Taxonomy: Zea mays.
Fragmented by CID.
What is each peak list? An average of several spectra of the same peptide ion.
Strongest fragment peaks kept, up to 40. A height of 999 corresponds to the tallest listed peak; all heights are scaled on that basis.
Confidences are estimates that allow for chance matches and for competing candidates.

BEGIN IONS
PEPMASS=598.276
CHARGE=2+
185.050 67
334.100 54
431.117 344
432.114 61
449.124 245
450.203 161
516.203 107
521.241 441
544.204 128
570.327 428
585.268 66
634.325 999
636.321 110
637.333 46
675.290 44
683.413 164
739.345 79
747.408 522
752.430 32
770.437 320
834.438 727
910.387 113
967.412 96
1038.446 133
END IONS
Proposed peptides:
#1 DDMSILAM[Oxidation]QR, probability 99%
PTMs: oxidation on M8
Formula: C47H82N14O18S2
Share of listed intensity explained: 85%
Source protein: Polyamine oxidase 1 (MPAO1, O64411)
Order not fixed by the main ion series: D1-M3, M8-R10
Peak assignments: 450.203 (y(3)), 521.241 (y(4)), 634.325 (y(5)), 747.408 (y(6)), 834.438 (y(7)), 449.124 (b(4)), 675.290 (b(6)), 570.327 (y(5)-CH4SO), 683.413 (y(6)-CH4SO), 770.437 (y(7)-CH4SO), 431.117 (b(4)-H2O), 544.204 (b(5)-H2O), 334.100 (a(3)), 432.114 (b(4)-H2O isotope)